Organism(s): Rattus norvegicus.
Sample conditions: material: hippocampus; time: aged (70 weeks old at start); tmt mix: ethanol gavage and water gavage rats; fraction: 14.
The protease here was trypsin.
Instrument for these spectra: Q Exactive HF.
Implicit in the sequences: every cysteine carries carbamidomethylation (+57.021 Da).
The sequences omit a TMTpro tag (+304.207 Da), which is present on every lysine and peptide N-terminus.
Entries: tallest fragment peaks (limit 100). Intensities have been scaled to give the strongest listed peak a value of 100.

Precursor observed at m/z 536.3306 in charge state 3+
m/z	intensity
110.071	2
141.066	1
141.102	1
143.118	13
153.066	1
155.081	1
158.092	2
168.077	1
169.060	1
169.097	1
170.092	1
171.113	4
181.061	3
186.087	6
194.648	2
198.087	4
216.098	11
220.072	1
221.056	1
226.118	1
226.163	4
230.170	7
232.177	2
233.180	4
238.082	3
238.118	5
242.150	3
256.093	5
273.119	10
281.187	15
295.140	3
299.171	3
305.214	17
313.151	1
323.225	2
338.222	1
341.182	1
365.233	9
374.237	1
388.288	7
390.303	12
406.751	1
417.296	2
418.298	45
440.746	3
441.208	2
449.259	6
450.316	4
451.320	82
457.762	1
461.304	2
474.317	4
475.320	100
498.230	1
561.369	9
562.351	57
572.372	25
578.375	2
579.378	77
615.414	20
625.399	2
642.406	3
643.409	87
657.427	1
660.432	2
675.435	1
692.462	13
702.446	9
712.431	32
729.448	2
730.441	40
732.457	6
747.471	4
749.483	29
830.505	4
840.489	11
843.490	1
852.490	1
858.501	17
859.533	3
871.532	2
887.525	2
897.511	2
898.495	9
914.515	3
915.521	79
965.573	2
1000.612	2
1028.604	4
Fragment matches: 141.102 internal-PA-CO, 143.118 internal-GL-CO, 155.081 internal-GP, 158.092 internal-QG-CO, 169.097 internal-PA, 171.113 internal-GL, 186.087 internal-QG, 198.087 internal-SQ-H2O, 216.098 internal-SQ, 226.118 internal-GPA, 226.163 y1++, 242.150 internal-LQ, 273.119 internal-SQG, 299.171 internal-QGL, 305.214 intact tag, 313.151 internal-GPAS, 338.222 y3-NH3++, 390.303 a1+, 418.298 b1+, 441.208 internal-PASQG, 451.320 y1+, 475.320 b2+, 561.369 y2-H2O+, 562.351 y2-NH3+, 572.372 b3+, 579.378 y2+, 615.414 a4+, 625.399 b4-H2O+, 643.409 b4+, 675.435 y3-NH3+, 692.462 y3+, 702.446 a5+, 712.431 b5-H2O+, 730.441 b5+, 732.457 y4-NH3+, 749.483 y4+, 830.505 a6+, 840.489 b6-H2O+, 858.501 b6+, 887.525 a7+, 897.511 b7-H2O+, 898.495 b7-NH3+, 915.521 b7+, 1000.612 a8+, 1028.604 b8+
Rank 1: IGPASQGLQK
P(correct): 99%
Calculated monoisotopic mass: 1605.9699 Da
Matched intensity: 87%
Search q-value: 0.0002
Source protein: Carbonic anhydrase 2 (Ca2, P27139)
Location: 149-158
Observed mass: 1605.970 Da
Residues the ladder does not order: none